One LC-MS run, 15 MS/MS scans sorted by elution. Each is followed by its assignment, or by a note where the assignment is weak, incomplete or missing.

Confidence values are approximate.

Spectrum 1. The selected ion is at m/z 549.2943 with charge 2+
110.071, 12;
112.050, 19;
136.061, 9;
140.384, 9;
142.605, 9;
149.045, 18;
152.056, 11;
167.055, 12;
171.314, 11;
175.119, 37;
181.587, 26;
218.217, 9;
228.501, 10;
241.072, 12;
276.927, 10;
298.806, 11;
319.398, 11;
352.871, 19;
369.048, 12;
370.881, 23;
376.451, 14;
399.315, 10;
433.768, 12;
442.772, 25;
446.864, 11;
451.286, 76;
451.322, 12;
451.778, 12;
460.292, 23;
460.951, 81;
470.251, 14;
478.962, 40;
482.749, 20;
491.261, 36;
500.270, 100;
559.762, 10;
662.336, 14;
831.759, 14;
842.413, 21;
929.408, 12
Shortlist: unknown

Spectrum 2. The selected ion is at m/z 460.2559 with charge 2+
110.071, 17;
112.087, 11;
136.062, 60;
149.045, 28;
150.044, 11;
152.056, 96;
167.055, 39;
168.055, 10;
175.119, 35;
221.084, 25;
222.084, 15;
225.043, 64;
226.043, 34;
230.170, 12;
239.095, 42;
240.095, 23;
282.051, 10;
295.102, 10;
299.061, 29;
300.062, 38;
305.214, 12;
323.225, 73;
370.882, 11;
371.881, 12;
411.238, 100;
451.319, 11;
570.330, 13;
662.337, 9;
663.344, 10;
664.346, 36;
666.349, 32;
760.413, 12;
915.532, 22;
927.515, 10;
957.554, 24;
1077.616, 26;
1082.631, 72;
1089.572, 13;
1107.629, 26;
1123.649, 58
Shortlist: no peptide assigned

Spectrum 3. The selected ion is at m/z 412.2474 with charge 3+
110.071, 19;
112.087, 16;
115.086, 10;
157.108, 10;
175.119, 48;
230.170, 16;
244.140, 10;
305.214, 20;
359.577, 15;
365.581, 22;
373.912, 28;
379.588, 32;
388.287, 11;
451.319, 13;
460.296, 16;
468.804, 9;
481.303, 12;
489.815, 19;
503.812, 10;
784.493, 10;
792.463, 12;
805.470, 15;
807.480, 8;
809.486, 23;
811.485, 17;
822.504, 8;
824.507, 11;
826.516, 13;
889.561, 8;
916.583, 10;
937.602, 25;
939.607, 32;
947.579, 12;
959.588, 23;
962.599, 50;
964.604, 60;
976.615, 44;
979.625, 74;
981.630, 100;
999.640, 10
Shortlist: no reliable match

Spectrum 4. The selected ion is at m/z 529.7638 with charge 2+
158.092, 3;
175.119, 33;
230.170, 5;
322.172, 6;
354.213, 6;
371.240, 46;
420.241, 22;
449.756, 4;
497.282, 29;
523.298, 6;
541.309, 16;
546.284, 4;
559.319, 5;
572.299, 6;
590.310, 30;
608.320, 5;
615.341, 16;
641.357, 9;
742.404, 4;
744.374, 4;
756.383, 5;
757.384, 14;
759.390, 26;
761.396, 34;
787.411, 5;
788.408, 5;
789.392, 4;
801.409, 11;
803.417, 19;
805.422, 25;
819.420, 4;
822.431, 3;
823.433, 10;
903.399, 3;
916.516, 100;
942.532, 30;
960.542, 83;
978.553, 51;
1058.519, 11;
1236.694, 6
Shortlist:
  (+42.01)-MEIPHPHR	uncertain
What each peak is: y1-NH3 (158.092) | y1 (175.119) | y5^2+ (322.172) | y4 (546.284) | precursor (1058.519)

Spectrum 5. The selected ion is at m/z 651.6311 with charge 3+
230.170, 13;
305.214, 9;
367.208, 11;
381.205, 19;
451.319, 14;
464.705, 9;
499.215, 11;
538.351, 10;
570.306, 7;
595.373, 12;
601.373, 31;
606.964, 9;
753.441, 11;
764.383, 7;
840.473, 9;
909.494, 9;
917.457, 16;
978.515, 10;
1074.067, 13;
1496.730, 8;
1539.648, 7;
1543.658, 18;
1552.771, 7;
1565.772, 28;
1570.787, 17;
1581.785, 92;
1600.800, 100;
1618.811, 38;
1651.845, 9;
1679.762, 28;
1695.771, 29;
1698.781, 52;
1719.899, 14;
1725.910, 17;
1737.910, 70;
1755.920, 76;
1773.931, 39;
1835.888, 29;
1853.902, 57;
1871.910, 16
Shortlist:
  (+304.21)-RAS(+79.97)C(+57.02)S(+79.97)SSTGGSK(+304.21)	favoured
  (+304.21)-RAS(+79.97)C(+57.02)SS(+79.97)STGGSK(+304.21)	outside chance
What each peak is for the first candidate: tag ion (305.214) | b4-H3PO4^2+ (381.205) | y1 (451.319) | b5-H3PO4^2+ (464.705) | y2 (538.351) | y3 (595.373) | b3-H3PO4 (601.373) | y5 (753.441) | y6 (840.473) | y7-H2O (909.494)

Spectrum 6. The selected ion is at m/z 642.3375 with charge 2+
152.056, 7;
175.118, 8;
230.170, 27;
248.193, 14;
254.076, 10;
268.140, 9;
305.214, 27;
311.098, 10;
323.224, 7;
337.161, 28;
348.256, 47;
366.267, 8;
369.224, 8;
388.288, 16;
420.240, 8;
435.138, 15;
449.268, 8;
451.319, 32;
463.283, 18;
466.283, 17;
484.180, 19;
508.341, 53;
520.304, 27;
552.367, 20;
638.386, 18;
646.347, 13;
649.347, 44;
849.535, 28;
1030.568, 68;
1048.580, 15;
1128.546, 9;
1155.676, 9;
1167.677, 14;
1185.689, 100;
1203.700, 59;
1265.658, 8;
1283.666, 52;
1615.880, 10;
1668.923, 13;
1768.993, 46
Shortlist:
  (+304.21)-SAS(+79.97)TALPPR	outside chance
  (+304.21)-SAST(+79.97)ALPPR	outside chance
What each peak is for the first candidate: y1 (175.118) | tag ion (305.214) | y3 (369.224) | b2 (463.283) | precursor (1283.666)

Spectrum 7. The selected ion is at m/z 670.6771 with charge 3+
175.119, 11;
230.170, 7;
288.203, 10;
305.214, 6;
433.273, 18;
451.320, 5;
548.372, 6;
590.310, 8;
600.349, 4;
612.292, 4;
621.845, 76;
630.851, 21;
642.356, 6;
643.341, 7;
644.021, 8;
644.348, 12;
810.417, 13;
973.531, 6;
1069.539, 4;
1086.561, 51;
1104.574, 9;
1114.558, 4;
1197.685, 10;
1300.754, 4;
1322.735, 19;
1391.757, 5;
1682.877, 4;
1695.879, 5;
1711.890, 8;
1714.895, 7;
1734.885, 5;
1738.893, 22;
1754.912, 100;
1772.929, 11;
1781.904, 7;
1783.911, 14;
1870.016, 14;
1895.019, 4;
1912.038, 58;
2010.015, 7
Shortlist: unidentified

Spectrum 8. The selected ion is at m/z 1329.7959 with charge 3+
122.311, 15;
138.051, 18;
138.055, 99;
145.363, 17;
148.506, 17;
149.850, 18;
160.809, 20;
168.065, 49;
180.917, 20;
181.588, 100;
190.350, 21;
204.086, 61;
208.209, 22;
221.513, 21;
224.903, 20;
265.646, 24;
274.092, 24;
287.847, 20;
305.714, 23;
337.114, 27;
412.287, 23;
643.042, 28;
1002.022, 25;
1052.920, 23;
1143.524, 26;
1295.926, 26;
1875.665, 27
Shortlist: not identified

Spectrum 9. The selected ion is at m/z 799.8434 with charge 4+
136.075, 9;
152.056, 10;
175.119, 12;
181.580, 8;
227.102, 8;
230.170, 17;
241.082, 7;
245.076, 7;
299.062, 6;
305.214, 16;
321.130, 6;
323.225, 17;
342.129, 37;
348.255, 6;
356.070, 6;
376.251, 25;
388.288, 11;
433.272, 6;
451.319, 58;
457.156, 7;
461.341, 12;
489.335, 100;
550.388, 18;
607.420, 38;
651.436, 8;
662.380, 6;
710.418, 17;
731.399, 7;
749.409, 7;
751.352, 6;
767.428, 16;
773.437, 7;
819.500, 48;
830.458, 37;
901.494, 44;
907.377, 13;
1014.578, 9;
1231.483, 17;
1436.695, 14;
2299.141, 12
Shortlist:
  (+304.21)-AQC(+57.02)Y(+79.97)M(+15.99)DTEQFEEAVRDY(+79.97)EK(+304.21)	uncertain
  (+304.21)-AQC(+57.02)Y(+79.97)M(+15.99)DT(+79.97)EQFEEAVRDYEK(+304.21)	outside chance
What each peak is for the first candidate: Imm-Y (136.075) | tag ion (305.214) | a1 (348.255) | b1 (376.251) | y1 (451.319) | b4 (907.377)

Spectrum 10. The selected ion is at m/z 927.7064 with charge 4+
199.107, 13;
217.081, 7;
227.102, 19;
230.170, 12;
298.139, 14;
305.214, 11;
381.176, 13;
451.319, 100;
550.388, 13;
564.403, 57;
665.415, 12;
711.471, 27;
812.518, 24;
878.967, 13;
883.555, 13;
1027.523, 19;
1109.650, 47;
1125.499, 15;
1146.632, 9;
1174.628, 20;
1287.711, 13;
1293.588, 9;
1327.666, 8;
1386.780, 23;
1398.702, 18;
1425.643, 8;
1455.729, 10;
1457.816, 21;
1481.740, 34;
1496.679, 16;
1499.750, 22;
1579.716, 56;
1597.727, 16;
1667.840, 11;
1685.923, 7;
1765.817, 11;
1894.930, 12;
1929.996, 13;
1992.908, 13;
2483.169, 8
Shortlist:
  (+304.21)-RHSS(+79.97)TGDSVGGATPATGSVSGESEPEATFLK(+304.21)	outside chance
  (+304.21)-RHS(+79.97)STGDSVGGATPATGSVSGESEPEATFLK(+304.21)	outside chance
  (+304.21)-RHSST(+79.97)GDSVGGATPATGSVSGESEPEATFLK(+304.21)	outside chance
What each peak is for the first candidate: int TP (199.107) | int ES (217.081) | int EP (227.102) | int PEA (298.139) | tag ion (305.214) | y1 (451.319) | y2 (564.403) | y3 (711.471) | y4 (812.518) | y5 (883.555) | b7-H3PO4 (1027.523) | y7 (1109.650) | b7 (1125.499) | b9-H2O (1293.588) | b11-H3PO4 (1327.666) | b12-H3PO4 (1398.702) | b11 (1425.643) | b12 (1496.679) | b13-H3PO4 (1499.750) | b13-H2O (1579.716) | b13 (1597.727) | b15-H3PO4 (1667.840) | b15 (1765.817) | b18-H2O (1992.908)

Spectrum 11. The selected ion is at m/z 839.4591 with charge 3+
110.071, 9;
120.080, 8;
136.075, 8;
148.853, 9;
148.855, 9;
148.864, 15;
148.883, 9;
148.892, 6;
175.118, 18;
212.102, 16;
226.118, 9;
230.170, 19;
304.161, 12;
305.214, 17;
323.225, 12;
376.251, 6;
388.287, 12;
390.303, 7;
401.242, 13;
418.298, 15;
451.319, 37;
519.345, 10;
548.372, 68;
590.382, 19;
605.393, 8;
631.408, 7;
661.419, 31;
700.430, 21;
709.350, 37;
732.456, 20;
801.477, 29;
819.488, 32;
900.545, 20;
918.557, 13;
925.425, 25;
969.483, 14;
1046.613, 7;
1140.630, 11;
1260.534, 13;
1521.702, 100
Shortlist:
  (+304.21)-TIAAASVQTLPQSQST(+79.97)PK(+304.21)	favoured
  (+304.21)-TIAAASVQTLPQSQS(+79.97)TPK(+304.21)	outside chance
  (+304.21)-TIAAASVQTLPQS(+79.97)QSTPK(+304.21)	outside chance
What each peak is for the first candidate: tag ion (305.214) | y1 (451.319) | b2 (519.345) | y2 (548.372) | b3 (590.382) | y3-H3PO4 (631.408) | b4 (661.419) | b5 (732.456) | b6-H2O (801.477) | b6 (819.488) | b7-H2O (900.545) | b7 (918.557) | b8 (1046.613)

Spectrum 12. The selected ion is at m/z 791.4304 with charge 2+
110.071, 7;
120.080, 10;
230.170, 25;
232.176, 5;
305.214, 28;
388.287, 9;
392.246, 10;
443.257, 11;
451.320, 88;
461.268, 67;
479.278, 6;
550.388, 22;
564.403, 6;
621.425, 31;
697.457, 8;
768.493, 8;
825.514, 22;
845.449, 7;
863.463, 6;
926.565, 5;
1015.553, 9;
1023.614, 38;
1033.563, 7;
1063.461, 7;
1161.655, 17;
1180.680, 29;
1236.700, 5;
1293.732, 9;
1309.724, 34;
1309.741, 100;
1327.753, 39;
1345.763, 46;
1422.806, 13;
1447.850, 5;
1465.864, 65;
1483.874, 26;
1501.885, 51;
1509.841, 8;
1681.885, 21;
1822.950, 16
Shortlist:
  (+304.21)-SS(+79.97)PTGFGIK(+304.21)	secure
What each peak is: Imm-F (120.080) | tag ion (305.214) | b1 (392.246) | y1 (451.320) | b2-H3PO4 (461.268) | y2 (564.403) | y3 (621.425) | y4 (768.493) | y5 (825.514) | b6-H3PO4 (863.463) | y6 (926.565) | y7 (1023.614) | b8-H3PO4 (1033.563)

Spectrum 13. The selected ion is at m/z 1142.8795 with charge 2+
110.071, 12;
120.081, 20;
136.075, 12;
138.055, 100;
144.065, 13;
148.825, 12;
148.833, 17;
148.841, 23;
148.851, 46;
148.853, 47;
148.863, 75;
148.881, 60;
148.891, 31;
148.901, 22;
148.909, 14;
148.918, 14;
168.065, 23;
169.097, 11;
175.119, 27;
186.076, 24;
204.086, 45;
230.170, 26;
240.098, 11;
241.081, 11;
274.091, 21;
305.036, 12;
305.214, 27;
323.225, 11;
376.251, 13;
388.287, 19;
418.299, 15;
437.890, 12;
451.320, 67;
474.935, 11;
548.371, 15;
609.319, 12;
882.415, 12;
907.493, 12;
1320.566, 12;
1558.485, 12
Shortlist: unassigned

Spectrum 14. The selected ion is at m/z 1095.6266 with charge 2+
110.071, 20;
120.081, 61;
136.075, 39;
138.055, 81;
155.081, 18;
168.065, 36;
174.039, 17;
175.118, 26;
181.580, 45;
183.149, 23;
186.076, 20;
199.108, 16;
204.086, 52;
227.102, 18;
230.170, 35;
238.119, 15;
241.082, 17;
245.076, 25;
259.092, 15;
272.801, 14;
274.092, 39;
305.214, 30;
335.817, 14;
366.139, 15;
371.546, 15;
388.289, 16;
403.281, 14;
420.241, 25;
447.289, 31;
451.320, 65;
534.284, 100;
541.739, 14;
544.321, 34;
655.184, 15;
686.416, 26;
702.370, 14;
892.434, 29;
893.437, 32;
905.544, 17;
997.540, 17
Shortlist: unassigned

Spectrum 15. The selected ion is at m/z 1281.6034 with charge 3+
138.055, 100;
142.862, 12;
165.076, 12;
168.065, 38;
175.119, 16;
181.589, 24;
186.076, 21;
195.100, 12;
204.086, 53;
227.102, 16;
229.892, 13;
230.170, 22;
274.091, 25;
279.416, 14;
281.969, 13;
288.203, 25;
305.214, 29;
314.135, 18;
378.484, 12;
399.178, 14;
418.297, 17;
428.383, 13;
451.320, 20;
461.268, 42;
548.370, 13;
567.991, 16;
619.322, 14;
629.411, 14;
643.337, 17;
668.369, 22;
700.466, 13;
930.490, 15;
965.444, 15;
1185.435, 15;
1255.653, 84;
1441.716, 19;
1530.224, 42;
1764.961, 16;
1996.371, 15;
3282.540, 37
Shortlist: none found

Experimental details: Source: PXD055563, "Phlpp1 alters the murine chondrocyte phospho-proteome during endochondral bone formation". The sample material stems from Mus musculus. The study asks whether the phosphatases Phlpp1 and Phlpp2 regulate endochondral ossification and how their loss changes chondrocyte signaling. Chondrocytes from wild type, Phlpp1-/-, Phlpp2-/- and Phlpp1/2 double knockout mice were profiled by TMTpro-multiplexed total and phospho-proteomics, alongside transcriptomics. Experimental condition: material: chondrocytes; extract: phosphopeptide enriched (Fe-NTA); fraction: 04. Digested with trypsin. The mass spectrometer used for acquisition was Orbitrap Fusion Lumos.